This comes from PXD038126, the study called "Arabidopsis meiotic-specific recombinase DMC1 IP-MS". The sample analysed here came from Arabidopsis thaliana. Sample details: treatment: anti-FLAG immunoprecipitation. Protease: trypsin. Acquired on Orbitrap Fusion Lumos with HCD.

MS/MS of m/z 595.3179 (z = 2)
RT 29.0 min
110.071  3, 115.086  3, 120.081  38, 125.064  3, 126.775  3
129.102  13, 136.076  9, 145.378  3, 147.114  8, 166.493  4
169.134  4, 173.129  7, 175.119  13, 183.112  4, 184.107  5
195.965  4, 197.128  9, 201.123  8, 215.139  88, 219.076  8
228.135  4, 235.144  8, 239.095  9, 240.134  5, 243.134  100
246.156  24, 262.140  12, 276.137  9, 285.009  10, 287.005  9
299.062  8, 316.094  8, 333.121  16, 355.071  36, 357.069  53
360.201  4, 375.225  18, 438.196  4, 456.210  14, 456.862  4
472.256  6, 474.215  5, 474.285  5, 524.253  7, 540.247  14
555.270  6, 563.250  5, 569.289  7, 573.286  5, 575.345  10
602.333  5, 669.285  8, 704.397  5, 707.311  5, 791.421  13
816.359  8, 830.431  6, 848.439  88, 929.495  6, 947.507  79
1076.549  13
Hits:
1. LEVGSETVIDK (99%)
Theoretical neutral mass: 1188.6238 Da
Precursor mass error: -2.1 ppm
Bond coverage: 9 of 10
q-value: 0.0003
Measured neutral mass: 1188.621 Da
Order taken from the database: S5-E6
Assigned peaks: 147.11 is y1; 262.14 is y2; 375.23 is y3; 474.29 is y4; 575.35 is y5; 791.42 is y7; 848.44 is y8; 947.51 is y9; 1076.55 is y10; 243.13 is b2; 129.10 is y1-H2O; 830.43 is y8-H2O; 929.50 is y9-H2O; 215.14 is a2; 173.13 is internal-TV-CO; 183.11 is internal-TV-H2O; 201.12 is internal-TV